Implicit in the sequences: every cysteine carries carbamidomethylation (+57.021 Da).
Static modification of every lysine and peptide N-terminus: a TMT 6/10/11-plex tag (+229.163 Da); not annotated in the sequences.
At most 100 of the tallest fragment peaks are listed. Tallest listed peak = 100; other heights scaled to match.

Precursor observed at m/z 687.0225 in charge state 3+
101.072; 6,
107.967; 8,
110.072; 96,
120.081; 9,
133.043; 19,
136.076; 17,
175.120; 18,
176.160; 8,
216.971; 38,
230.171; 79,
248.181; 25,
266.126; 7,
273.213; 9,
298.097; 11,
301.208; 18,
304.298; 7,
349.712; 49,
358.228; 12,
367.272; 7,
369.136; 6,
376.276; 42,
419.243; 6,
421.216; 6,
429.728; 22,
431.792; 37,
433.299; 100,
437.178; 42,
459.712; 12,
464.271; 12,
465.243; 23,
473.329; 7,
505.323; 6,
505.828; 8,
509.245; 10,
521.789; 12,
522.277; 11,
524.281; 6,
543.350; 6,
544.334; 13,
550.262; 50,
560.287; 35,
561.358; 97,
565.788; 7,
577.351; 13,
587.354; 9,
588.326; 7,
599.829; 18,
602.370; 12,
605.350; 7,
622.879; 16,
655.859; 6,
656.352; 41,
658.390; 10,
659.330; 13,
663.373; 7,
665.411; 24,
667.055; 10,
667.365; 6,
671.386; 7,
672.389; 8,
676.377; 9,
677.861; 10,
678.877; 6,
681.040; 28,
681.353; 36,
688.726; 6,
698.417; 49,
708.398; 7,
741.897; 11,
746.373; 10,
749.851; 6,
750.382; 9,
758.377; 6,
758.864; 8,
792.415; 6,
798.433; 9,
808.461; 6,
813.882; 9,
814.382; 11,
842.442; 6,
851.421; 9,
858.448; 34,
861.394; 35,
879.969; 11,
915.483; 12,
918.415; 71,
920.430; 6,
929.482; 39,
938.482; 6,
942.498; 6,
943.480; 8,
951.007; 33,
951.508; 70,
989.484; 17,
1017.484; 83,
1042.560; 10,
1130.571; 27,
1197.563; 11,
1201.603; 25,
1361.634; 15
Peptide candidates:
1) QSDWDGVIACHQGK: 99%
Modified residues: only the fixed ones | Molecular formula: C83[13C]8H141N23[15N]2O27S | Precursor error: +4.8 ppm | Taxon: Rattus norvegicus | Precursor neutral mass: 2058.046 Da | Residues whose order the peaks leave open: S2-D3
Assigned peaks: 433.299: y2; 561.358: y3; 110.072: Imm-H; 1017.484: b7; 230.171: intact tag; 918.415: b6; 698.417: y4; 349.712: y4²⁺; 376.276: y1; 929.482: y6; 681.353: p-NH3³⁺; 861.394: b5; 560.287: b3; 858.448: y5; 1130.571: b8; 1201.603: b9; 465.243: y6²⁺; 429.728: y5²⁺; 133.043: Imm-C(cam); 599.829: y9²⁺; 989.484: a7; 1361.634: b10; 544.334: y3-NH3; 358.228: b1; 521.789: y7²⁺; 814.382: b12²⁺ 13C; 298.097: internal CH; 1042.560: y7; 746.373: b4; 750.382: y11²⁺; 813.882: b12²⁺; 851.421: y13²⁺; 266.126: internal HQ; 101.072: Imm-Q; 749.851: b11²⁺; 369.136: internal ACH; 421.216: y5-NH3²⁺

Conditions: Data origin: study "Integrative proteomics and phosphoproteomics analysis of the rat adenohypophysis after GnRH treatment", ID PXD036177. Material from Rattus norvegicus was analysed. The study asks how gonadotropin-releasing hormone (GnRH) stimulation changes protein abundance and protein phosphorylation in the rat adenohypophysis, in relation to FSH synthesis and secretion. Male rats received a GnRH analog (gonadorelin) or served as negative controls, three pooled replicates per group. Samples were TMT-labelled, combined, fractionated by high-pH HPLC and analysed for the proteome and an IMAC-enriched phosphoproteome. Recorded for this sample: material: adenohypophysis; multiplexed conditions: negative control and GnRH (gonadorelin) treated. The enzyme used for digestion was trypsin. Run on Q Exactive HF, fragmented with HCD.